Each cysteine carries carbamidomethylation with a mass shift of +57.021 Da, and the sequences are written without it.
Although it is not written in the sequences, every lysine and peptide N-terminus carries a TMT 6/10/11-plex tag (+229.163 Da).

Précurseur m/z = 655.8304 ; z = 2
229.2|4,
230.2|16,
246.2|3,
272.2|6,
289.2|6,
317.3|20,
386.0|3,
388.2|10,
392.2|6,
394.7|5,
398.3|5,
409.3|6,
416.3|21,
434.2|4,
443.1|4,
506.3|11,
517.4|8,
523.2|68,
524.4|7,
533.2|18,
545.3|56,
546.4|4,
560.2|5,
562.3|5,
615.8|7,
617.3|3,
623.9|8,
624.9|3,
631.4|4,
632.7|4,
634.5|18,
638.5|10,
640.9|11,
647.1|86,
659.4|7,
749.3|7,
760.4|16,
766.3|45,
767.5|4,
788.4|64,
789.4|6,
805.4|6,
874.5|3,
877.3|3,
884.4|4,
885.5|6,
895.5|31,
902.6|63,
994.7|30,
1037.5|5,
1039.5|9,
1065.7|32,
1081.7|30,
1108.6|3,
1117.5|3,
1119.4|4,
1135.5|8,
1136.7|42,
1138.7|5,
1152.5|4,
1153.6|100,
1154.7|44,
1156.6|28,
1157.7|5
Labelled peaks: y2-NH3 at 229.2; y2 at 246.2; a1 at 289.2; b1 at 317.3; a2 at 388.2; b2-H2O at 398.3; y3 at 409.3; b2 at 416.3; y4-NH3 at 506.3; a3 at 517.4; y4 at 523.2; y4 M+1 at 524.4; b3 at 545.3; b3 M+1 at 546.4; a4 at 631.4; y5-H2O at 634.5; precursor-H2O++ at 647.1; b4 at 659.4; y6-NH3 at 749.3; a5 at 760.4; y6 at 766.3; y6 M+1 at 767.5; b5 at 788.4; b5 M+1 at 789.4; a6 at 874.5; y7-H2O at 877.3; b6-H2O at 884.4; b6-NH3 at 885.5; y7 at 895.5; b6 at 902.6; y8 at 994.7; a7 at 1037.5; b7 at 1065.7; a8 at 1108.6; b8 at 1136.7
Putative IDs:
- SVENENYAR - 99%
Calculated monoisotopic mass: 1309.6465 Da
Precursor mass error: -0.2 ppm
Intensity explained: 66%
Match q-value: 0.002
Precursor neutral mass: 1309.646 Da
Peptide ends: one end was not made by the enzyme
Stretches of unproven order: none

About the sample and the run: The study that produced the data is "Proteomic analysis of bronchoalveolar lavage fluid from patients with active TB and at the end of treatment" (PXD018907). Sample species: Homo sapiens. Recorded for this sample: material: bronchoalveolar lavage fluid supernatant; mixed groups: active TB pretreatment and end of treatment in one TMT set; extract: albumin and IgG depleted, C18 StageTip fractionated peptides; fraction: fraction 1. For digestion, trypsin was used. Acquired on Orbitrap Fusion Lumos with CID. Fragment m/z values are accurate only to about 0.5.